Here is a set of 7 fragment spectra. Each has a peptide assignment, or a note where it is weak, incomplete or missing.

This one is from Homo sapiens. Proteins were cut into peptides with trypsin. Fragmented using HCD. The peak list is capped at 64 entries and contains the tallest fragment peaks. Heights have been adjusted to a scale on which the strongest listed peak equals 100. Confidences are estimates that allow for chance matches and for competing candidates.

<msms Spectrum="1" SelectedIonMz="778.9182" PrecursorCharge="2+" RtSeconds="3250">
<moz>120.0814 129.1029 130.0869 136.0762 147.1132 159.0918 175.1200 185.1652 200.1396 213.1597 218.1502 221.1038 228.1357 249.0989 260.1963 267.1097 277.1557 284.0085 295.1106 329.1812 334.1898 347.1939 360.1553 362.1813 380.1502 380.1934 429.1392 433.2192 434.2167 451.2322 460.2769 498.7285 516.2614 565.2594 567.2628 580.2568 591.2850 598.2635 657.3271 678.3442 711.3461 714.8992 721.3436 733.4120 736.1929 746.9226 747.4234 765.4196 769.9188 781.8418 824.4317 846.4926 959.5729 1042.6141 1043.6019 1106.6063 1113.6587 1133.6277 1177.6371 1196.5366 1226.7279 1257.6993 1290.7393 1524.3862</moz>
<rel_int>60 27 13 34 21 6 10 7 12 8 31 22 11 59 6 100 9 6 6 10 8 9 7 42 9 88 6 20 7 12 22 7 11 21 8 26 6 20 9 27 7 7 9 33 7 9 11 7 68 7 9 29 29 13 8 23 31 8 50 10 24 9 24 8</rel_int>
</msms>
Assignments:
* 129.1029 = y1-H2O
* 130.0869 = y1-NH3
* 147.1132 = y1
* 185.1652 = internal-VL-CO
* 200.1396 = y2-H2O
* 213.1597 = internal-VL
* 218.1502 = y2
* 249.0989 = b2-H2O
* 267.1097 = b2
* 329.1812 = y3-H2O
* 347.1939 = y3
* 362.1813 = b3-H2O
* 380.1934 = b3
* 433.2192 = b4-H2O
* 451.2322 = b4
* 460.2769 = y4
* 580.2568 = b5-H2O
* 598.2635 = b5
* 711.3461 = b6
* 733.4120 = y7
* 746.9226 = p-CH4SO(2+)
* 747.4234 = p-CH4SO(2+)+i
* 769.9188 = p-H2O(2+)
* 824.4317 = b7
* 846.4926 = y8
* 959.5729 = y9
* 1042.6141 = y10-CH4SO
* 1106.6063 = y10
* 1113.6587 = y11-CH4SO
* 1177.6371 = y11
* 1290.7393 = y12
Top candidate: EHLAM(ox)LLSSVLEAK 90%

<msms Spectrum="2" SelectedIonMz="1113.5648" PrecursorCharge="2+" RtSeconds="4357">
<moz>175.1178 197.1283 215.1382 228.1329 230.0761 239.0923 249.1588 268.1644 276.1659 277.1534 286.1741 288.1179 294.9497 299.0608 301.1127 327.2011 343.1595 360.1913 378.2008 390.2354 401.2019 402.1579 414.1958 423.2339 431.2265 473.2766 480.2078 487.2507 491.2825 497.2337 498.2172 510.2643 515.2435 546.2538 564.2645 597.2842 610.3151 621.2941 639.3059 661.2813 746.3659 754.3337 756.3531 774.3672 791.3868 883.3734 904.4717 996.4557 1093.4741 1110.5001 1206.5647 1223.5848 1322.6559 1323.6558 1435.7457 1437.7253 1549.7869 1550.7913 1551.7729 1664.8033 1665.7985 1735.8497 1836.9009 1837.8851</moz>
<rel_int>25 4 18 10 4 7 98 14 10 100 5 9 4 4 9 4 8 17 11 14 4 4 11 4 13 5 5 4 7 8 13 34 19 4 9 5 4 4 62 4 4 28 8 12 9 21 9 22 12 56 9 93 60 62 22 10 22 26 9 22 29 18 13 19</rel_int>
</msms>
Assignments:
* 175.1178 = y1
* 197.1283 = internal-LT-H2O
* 215.1382 = internal-LT
* 228.1329 = internal-NL
* 230.0761 = internal-DN
* 249.1588 = a2
* 268.1644 = internal-LTA-H2O
* 276.1659 = y2
* 277.1534 = b2
* 286.1741 = internal-LTA
* 288.1179 = internal-TAD
* 301.1127 = internal-ADN
* 327.2011 = internal-NLV
* 343.1595 = internal-DNL
* 360.1913 = internal-YLT-H2O
* 378.2008 = internal-YLT
* 390.2354 = b3
* 401.2019 = internal-LTAD
* 402.1579 = internal-TADN
* 414.1958 = internal-ADNL
* 423.2339 = y3
* 473.2766 = b4-H2O
* 491.2825 = b4
* 510.2643 = y4
* 621.2941 = y5-H2O
* 639.3059 = y5
* 754.3337 = y6
* 774.3672 = b7-NH3
* 791.3868 = b7
* 883.3734 = y7
* 904.4717 = b8
* 996.4557 = y8
* 1093.4741 = y9-NH3
* 1110.5001 = y9
* 1206.5647 = y10-NH3
* 1223.5848 = y10
* 1322.6559 = y11
* 1323.6558 = y11+i
* 1435.7457 = y12
* 1549.7869 = y13
* 1550.7913 = y13+i
* 1664.8033 = y14
* 1665.7985 = y14+i
* 1735.8497 = y15
* 1836.9009 = y16
Top candidate: IYLTADNLVLNLQ(deam)DESFTR 99%

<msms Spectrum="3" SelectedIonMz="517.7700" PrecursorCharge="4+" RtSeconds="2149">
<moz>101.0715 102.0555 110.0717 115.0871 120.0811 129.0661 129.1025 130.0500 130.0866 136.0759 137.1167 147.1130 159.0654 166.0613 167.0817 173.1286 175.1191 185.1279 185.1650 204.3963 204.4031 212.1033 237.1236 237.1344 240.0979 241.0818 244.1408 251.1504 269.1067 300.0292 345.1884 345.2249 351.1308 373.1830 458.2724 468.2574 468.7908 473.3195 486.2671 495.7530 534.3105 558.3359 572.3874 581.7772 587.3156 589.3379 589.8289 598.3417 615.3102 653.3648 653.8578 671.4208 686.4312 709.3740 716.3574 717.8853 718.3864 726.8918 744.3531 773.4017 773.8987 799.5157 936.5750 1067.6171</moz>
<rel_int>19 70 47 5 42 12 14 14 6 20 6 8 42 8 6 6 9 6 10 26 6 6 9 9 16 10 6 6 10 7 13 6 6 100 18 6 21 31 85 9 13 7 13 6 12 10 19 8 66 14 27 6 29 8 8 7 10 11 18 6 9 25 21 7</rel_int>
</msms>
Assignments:
* 101.0715 = Imm-Q
* 102.0555 = Imm-E
* 110.0717 = Imm-H
* 129.1025 = y1-H2O
* 130.0866 = y1-NH3
* 147.1130 = y1
* 244.1408 = b2
* 251.1504 = internal-HL
* 269.1067 = internal-MH
* 345.1884 = a3
* 373.1830 = b3
* 458.2724 = a4
* 468.2574 = b4-H2O
* 468.7908 = y8(2+)
* 473.3195 = y4
* 486.2671 = b4
* 534.3105 = y9(2+)
* 572.3874 = y5
* 587.3156 = a5
* 589.8289 = y10-NH3(2+)
* 598.3417 = y10(2+)
* 615.3102 = b5
* 653.8578 = y11-NH3(2+)
* 686.4312 = y6
* 716.3574 = a6
* 717.8853 = y12-H2O(2+)
* 718.3864 = y12-H2O(2+)+i
* 726.8918 = y12(2+)
* 744.3531 = b6
* 799.5157 = y7
* 936.5750 = y8
* 1067.6171 = y9
Top candidate: RSELEEQQMHLNVGLRK as its M+1 isotope 65%; else RSELEEQ(deam)QMHLNVGLRK 25%
The 1 Da shift has two readings: isotope or deamidation.

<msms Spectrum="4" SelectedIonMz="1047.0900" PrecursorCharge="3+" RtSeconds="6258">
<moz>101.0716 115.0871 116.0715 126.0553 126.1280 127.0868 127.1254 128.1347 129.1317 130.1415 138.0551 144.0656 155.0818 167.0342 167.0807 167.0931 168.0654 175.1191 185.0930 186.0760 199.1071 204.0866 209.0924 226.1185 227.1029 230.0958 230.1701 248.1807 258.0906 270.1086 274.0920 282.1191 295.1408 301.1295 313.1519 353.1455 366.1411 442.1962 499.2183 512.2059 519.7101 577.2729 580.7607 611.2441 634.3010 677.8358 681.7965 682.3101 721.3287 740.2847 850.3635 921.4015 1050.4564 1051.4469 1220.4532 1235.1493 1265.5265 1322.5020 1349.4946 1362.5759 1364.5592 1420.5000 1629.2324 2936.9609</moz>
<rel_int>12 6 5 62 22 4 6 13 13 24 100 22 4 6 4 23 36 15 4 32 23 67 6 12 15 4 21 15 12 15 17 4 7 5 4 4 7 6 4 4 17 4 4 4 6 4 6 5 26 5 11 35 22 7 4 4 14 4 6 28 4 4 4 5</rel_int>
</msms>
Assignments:
* 101.0716 = Imm-Q
* 175.1191 = y1
* 577.2729 = y4
* 580.7607 = y10-H2O(2+)
* 634.3010 = y5
* 681.7965 = y12(2+)
* 721.3287 = y6
* 850.3635 = y7
* 921.4015 = y8
* 1050.4564 = y9
* 1265.5265 = y11
* 1362.5759 = y12
Top candidate: (ac)-C(cam)PAPGDTQHSEEAEPEPSQEAESGSWER 90%

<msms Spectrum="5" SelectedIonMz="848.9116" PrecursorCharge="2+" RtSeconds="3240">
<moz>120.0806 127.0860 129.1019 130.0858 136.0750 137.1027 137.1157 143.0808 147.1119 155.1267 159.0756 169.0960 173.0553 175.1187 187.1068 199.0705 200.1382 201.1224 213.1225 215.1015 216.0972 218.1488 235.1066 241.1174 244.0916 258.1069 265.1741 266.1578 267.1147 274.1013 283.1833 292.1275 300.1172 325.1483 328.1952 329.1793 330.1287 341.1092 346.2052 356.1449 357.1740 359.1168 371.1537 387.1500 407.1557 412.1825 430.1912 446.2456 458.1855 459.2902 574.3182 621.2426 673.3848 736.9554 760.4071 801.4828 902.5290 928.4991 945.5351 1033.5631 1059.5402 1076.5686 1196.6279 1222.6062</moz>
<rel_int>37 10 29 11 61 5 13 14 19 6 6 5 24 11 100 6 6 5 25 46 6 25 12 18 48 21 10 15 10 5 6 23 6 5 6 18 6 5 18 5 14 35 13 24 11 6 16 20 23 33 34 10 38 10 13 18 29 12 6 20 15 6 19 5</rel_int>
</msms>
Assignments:
* 129.1019 = y1-H2O
* 130.0858 = y1-NH3
* 136.0750 = Imm-Y
* 147.1119 = y1
* 173.0553 = internal-DG
* 187.1068 = a2
* 200.1382 = y2-H2O
* 201.1224 = y2-NH3
* 215.1015 = b2
* 218.1488 = y2
* 235.1066 = internal-AY
* 244.0916 = internal-DGA
* 292.1275 = internal-GAY
* 328.1952 = y3-H2O
* 329.1793 = y3-NH3
* 330.1287 = b3
* 346.2052 = y3
* 357.1740 = internal-DLQ
* 387.1500 = b4
* 407.1557 = internal-DGAY
* 430.1912 = a5
* 458.1855 = b5
* 459.2902 = y4
* 574.3182 = y5
* 621.2426 = b6
* 673.3848 = y6
* 928.4991 = y8-NH3
* 945.5351 = y8
* 1059.5402 = y9-NH3
* 1076.5686 = y9
* 1222.6062 = y10-NH3
Top candidate: DVDGAYMTK(carb)VDLQAK 80%; else (carb)-DVDGAYMTKVDLQAK 20%
Too few site-determining ions to place the modification firmly.

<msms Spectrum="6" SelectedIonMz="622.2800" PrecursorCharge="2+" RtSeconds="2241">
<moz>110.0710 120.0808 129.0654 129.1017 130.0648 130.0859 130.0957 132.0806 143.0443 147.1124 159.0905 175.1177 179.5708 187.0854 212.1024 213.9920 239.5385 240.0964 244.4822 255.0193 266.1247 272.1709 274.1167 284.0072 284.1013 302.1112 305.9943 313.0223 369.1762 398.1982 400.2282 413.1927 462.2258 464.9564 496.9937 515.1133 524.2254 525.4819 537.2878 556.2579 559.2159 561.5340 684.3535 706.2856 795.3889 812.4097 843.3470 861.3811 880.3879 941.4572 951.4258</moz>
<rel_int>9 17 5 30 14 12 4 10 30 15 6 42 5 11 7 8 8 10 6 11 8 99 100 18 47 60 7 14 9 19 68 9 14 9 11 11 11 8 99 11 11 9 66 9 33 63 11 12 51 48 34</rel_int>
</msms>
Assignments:
* 110.0710 = Imm-H
* 120.0808 = Imm-F
* 159.0905 = Imm-W
* 175.1177 = y1
* 266.1247 = internal-HQ
* 272.1709 = y2
* 274.1167 = a2
* 284.1013 = b2-H2O
* 302.1112 = b2
* 398.1982 = y6-NH3(2+)
* 400.2282 = y3
* 413.1927 = internal-QFH
* 462.2258 = y7-H2O(2+)
* 537.2878 = y4
* 559.2159 = b4
* 684.3535 = y5
* 706.2856 = b5
* 795.3889 = y6-NH3
* 812.4097 = y6
* 843.3470 = b6
* 941.4572 = y7
Top candidate: DWEQFHQPR as its M+1 isotope 90%

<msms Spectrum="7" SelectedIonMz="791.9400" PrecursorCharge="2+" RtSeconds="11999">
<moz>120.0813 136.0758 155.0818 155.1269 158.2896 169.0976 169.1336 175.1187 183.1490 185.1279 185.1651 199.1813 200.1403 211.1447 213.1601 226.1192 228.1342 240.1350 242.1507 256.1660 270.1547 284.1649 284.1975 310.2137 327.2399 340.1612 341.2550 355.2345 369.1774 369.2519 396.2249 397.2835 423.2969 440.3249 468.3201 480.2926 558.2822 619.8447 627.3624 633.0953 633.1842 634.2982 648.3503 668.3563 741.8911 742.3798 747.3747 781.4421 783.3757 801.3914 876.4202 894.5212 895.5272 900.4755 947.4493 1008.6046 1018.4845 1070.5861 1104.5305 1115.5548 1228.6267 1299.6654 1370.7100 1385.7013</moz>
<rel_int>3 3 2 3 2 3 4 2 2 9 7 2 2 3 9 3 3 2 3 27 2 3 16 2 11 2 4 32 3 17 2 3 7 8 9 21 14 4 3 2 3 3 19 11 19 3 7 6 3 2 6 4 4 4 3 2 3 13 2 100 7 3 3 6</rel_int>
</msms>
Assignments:
* 169.0976 = internal-PA
* 175.1187 = y1
* 183.1490 = internal-LP-CO
* 185.1279 = internal-LA
* 185.1651 = a2
* 211.1447 = internal-LP
* 213.1601 = b2
* 240.1350 = internal-PAA
* 256.1660 = internal-LAA
* 284.1975 = b3
* 327.2399 = a4
* 355.2345 = b4
* 369.1774 = internal-PAAE
* 369.2519 = internal-LAAL
* 440.3249 = a5
* 468.3201 = b5
* 558.2822 = y10(2+)
* 634.2982 = y5
* 747.3747 = y6
* 876.4202 = y7
* 947.4493 = y8
* 1018.4845 = y9
* 1115.5548 = y10
* 1228.6267 = y11
* 1299.6654 = y12
* 1370.7100 = y13
Top candidate: VLAALPAAELVQ(deam)AC(cam)R 99%